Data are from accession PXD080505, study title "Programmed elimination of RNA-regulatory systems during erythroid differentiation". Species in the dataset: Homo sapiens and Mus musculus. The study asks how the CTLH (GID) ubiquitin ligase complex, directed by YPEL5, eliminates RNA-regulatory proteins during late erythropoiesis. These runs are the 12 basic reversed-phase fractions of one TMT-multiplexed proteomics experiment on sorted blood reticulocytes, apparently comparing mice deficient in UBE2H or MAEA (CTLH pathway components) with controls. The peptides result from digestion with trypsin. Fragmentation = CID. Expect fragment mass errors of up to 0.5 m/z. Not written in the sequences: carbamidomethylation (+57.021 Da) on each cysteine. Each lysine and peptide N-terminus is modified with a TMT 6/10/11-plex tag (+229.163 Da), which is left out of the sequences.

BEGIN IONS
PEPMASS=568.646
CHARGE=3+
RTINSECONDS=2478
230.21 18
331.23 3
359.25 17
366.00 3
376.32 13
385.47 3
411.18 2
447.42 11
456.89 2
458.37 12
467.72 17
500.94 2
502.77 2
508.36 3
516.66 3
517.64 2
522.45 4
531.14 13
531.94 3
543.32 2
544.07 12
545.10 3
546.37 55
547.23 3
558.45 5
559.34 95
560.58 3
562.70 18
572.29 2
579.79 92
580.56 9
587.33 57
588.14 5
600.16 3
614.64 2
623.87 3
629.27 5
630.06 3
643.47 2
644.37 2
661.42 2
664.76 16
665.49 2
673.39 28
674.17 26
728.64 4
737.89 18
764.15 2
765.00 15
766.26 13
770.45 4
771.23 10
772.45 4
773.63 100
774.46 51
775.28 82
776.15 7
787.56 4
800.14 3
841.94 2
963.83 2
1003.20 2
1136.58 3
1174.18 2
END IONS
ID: EVEIAYSDVAK + a sodium ion in place of a proton (+21.982 Da) (site open) (high)
Measured neutral mass: 1702.916 Da
Annotated peaks:
a3 or y8++ 559.34
b8++ 579.79
b3 587.33
y3 546.37
y10++ 673.39
prec-H2O+++ 562.70
b1 359.25
b6++ or y6++ 467.72
y1 376.32
b2 458.37
y2 447.42
b5 771.23
b3 iso1 588.14
y5 770.45
a1 331.23
y9++ 623.87
y3 iso1 547.23